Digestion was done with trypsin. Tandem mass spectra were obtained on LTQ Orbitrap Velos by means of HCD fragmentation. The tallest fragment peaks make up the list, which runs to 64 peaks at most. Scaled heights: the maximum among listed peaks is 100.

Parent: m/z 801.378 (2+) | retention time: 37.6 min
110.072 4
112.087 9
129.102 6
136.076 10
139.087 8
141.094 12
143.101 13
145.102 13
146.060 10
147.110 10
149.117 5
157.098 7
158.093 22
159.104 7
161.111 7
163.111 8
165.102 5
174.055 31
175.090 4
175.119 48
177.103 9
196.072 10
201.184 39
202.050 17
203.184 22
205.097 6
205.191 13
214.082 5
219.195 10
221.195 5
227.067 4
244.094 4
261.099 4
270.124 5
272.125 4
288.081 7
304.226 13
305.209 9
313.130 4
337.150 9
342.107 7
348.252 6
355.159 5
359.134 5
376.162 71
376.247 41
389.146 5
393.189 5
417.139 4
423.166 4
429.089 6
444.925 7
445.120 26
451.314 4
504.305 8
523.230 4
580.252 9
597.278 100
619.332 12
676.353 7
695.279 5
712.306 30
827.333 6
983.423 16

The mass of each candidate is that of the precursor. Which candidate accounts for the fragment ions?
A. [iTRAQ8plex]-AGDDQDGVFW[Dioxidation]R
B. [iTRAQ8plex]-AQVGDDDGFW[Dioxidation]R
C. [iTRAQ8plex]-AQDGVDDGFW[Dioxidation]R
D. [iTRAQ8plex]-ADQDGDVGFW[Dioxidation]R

C.

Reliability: 90%
Ions assigned: imm. R-17 = 112.09; int. GV-28 = 129.10; int. GV = 157.10; y1-17 = 158.09; y1 = 175.12; int. GF-28 = 177.10; int. GF = 205.10; int. QD = 244.09; int. DGV = 272.13; int. DDG = 288.08; intact tag = 305.21; a1 = 348.25; y2-17 = 376.16; b1 = 376.25; y2 = 393.19; int. GFW[Dioxidation] = 423.17; b2 = 504.31; y3-17 = 523.23; y4-17 = 580.25; y4 = 597.28; b3 = 619.33; b4 = 676.35; y5-17 = 695.28; y5 = 712.31; y6 = 827.33; y8 = 983.42